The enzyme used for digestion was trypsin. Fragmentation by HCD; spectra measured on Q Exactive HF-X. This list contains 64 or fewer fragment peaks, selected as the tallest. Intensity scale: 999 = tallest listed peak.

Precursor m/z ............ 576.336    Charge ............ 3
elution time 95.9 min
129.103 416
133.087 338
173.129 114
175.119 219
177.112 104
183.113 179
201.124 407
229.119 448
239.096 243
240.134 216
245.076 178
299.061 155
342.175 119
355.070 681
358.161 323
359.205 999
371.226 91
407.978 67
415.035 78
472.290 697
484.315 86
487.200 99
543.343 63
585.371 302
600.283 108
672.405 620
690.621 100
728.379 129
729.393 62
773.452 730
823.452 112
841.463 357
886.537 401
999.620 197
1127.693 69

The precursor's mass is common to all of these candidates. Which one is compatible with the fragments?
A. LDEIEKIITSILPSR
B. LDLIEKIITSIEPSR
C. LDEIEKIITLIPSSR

LDEIEKIITSILPSR (A). The matched b and y ions number 13 for A, 3 for B and 11 for C.

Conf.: 0.99
What each peak is: 175.119 (y1), 359.205 (y3), 472.290 (y4), 585.371 (y5), 672.405 (y6), 773.452 (y7), 886.537 (y8), 999.620 (y9), 229.119 (b2), 358.161 (b3), 600.283 (b5), 728.379 (b6), 841.463 (b7), 342.175 (y3-NH3), 823.452 (b7-H2O), 201.124 (a2), 245.076 (int. DE), 371.226 (int. IEK), 484.315 (int. IEKI), 487.200 (int. DEIE)